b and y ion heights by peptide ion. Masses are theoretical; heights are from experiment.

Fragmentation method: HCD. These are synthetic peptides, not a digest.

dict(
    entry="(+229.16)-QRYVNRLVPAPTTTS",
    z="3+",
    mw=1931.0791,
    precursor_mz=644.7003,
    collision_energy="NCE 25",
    peaks=[(863.502,999,"b13^2"),(713.928,897,"b10^2"),(207.098,813,"y2"),(812.978,576,"b12^2"),(629.883,440,"b8^2"),(506.246,203,"y5"),(308.145,186,"y3"),(674.336,152,"y7"),(914.026,152,"b14^2"),(106.050,136,"y1"),(580.349,102,"b7^2")]
)

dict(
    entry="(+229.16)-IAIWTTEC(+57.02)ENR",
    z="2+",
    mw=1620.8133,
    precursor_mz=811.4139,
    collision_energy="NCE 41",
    peaks=[(414.291,999,"b2"),(343.254,729,"b1"),(527.375,549,"b3"),(175.119,390,"y1"),(289.162,350,"y2"),(578.235,220,"y4"),(713.455,170,"b4"),(1279.574,150,"y10"),(1095.452,140,"y8"),(909.373,110,"y7"),(814.502,90,"b5"),(418.204,60,"y3"),(808.325,60,"y6"),(1208.536,60,"y9"),(707.278,50,"y5"),(915.550,40,"b6"),(1044.593,30,"b7")]
)

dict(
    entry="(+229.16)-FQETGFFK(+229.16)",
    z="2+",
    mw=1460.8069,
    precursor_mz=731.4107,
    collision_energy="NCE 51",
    peaks=[(377.239,999,"b1"),(505.297,589,"b2"),(634.340,350,"b3"),(376.276,330,"y1"),(523.344,220,"y2"),(735.387,130,"b4"),(792.409,120,"b5"),(670.413,30,"y3"),(727.434,30,"y4"),(828.482,30,"y5"),(939.477,10,"b6")]
)

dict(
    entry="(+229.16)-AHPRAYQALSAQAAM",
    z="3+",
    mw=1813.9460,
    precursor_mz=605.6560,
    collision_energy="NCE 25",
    peaks=[(762.418,999,"b12^2"),(797.936,759,"b13^2"),(619.354,430,"b9^2"),(698.388,420,"b11^2"),(150.058,350,"y1"),(833.455,310,"b14^2"),(662.870,280,"b10^2"),(221.095,270,"y2"),(562.812,130,"b8^2"),(527.293,50,"b7^2"),(292.133,40,"y3"),(420.191,20,"y4"),(438.266,20,"b2")]
)

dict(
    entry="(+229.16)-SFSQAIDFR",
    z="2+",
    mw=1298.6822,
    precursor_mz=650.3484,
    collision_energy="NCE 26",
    peaks=[(322.187,999,"y2"),(978.509,779,"b7"),(175.119,120,"y1"),(750.398,60,"b5"),(863.482,50,"b6"),(679.361,40,"b4"),(317.202,30,"b1"),(1125.578,30,"b8"),(464.271,20,"b2"),(551.303,20,"b3"),(836.426,20,"y7"),(983.495,20,"y8"),(437.214,10,"y3"),(621.336,10,"y5")]
)

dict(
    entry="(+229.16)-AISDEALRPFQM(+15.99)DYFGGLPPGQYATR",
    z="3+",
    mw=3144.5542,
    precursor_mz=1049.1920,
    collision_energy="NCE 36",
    peaks=[(889.453,999,"y8"),(1426.711,726,"y13"),(301.207,545,"b1"),(616.350,545,"b4"),(175.119,363,"y1"),(1116.580,363,"y11"),(816.430,318,"b6"),(414.291,272,"b2"),(445.230,272,"y8^2"),(543.311,272,"b8^2"),(745.393,272,"b5"),(792.400,272,"y7"),(860.432,272,"b13^2"),(929.514,227,"b7"),(1072.520,182,"b17^2"),(1263.648,182,"y12"),(1059.558,136,"y10"),(1129.062,136,"b18^2"),(347.204,91,"y3"),(501.323,91,"b3"),(729.401,91,"b11^2"),(1002.537,91,"y9"),(1265.613,91,"y22^2"),(1541.738,91,"y14"),(396.704,45,"y7^2"),(510.267,45,"y4"),(695.347,45,"y6"),(941.964,45,"b14^2"),(1085.615,45,"b8")]
)

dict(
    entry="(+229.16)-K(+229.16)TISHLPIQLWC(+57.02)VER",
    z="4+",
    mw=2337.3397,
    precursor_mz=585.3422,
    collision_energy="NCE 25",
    peaks=[(569.871,999,"b6^2"),(492.982,559,"b9^3"),(513.329,490,"b5^2"),(600.813,450,"y9^2"),(749.340,350,"y5"),(862.424,270,"y6"),(450.295,260,"b8^3"),(990.483,260,"y7"),(530.676,250,"b10^3"),(563.261,190,"y4"),(674.939,140,"b8^2"),(380.250,130,"b6^3"),(738.969,130,"b9^2"),(412.601,110,"b7^3"),(795.511,110,"b10^2"),(1200.619,90,"y9"),(657.355,70,"y10^2"),(342.555,60,"b5^3"),(375.174,60,"y5^2"),(1103.567,50,"y8"),(175.119,40,"y1"),(403.230,40,"y3"),(592.703,40,"b11^3"),(431.716,30,"y6^2"),(495.745,30,"y7^2"),(304.162,20,"y2"),(444.800,20,"b4^2"),(618.397,20,"b7^2"),(646.046,20,"b12^3"),(282.134,10,"y4^2"),(1025.651,10,"b5"),(1138.735,10,"b6")]
)

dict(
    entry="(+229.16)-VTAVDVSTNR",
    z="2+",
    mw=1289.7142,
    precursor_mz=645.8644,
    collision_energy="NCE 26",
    peaks=[(576.310,999,"y5"),(715.419,939,"b5"),(962.490,350,"y9"),(329.239,280,"b1"),(175.119,110,"y1"),(814.487,100,"b6"),(430.286,80,"b2"),(861.442,80,"y8"),(901.519,80,"b7"),(501.323,70,"b3"),(600.392,70,"b4"),(1116.610,70,"b9"),(790.405,60,"y7"),(477.242,30,"y4"),(1002.567,30,"b8"),(289.162,10,"y2")]
)

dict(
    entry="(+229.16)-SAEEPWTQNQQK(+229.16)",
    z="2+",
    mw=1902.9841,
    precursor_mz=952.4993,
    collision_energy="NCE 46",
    peaks=[(517.282,999,"b3"),(317.202,789,"b1"),(646.325,709,"b4"),(388.239,629,"b2"),(376.276,330,"y1"),(743.377,200,"b5"),(504.334,140,"y2"),(632.393,100,"y3"),(746.436,60,"y4"),(929.457,50,"b6"),(975.542,40,"y6"),(488.275,20,"y6^2")]
)

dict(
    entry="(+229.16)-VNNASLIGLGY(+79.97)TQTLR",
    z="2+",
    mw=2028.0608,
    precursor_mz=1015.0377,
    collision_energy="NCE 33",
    peaks=[(329.239,999,"b1"),(941.562,959,"b7"),(1088.514,889,"y9"),(175.119,849,"y1"),(828.478,839,"b6"),(628.362,589,"b4"),(715.394,589,"b5"),(557.324,539,"b3"),(443.282,440,"b2"),(998.583,360,"b8"),(918.408,350,"y7"),(1201.598,320,"y10"),(1111.667,300,"b9"),(1401.714,250,"y12"),(288.203,220,"y2"),(389.251,210,"y3"),(1700.837,200,"y15"),(1031.492,160,"y8"),(1314.682,150,"y11"),(517.309,130,"y4"),(1472.751,130,"y13"),(618.357,120,"y5"),(1168.689,100,"b10"),(861.387,70,"y6"),(1411.718,70,"b11"),(1586.794,70,"y14"),(1854.956,70,"b15"),(1640.825,40,"b13"),(1512.766,30,"b12")]
)

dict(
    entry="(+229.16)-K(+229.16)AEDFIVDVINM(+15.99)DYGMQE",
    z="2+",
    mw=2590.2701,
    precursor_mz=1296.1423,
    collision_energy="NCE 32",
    peaks=[(738.429,999,"b9^2"),(902.535,725,"b4"),(983.024,487,"b13^2"),(1162.687,425,"b6"),(1376.783,412,"b8"),(1475.851,400,"b9"),(851.993,362,"b11^2"),(794.971,287,"b10^2"),(1261.756,275,"b7"),(587.428,250,"b1"),(276.119,225,"y2"),(925.510,225,"b12^2"),(1049.603,225,"b5"),(627.244,212,"y5"),(658.465,200,"b2"),(1588.935,187,"b10"),(787.508,162,"b3")]
)

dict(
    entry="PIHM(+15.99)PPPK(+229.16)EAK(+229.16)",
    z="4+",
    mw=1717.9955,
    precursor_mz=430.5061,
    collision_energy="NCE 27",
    peaks=[(515.837,999,"y5^2"),(612.889,270,"y7^2"),(467.310,250,"y4^2"),(564.363,240,"y6^2"),(376.276,220,"y1"),(495.238,200,"b4"),(408.929,170,"y7^3"),(447.313,150,"y2"),(576.355,150,"y3"),(296.649,140,"b5^2"),(248.123,130,"b4^2"),(381.890,130,"b8^3"),(348.203,110,"b3"),(376.578,100,"y6^3"),(592.291,90,"b5"),(345.176,80,"b6^2"),(424.904,80,"b9^3"),(541.322,50,"y10^3"),(344.227,30,"y5^3"),(686.407,30,"y8^2")]
)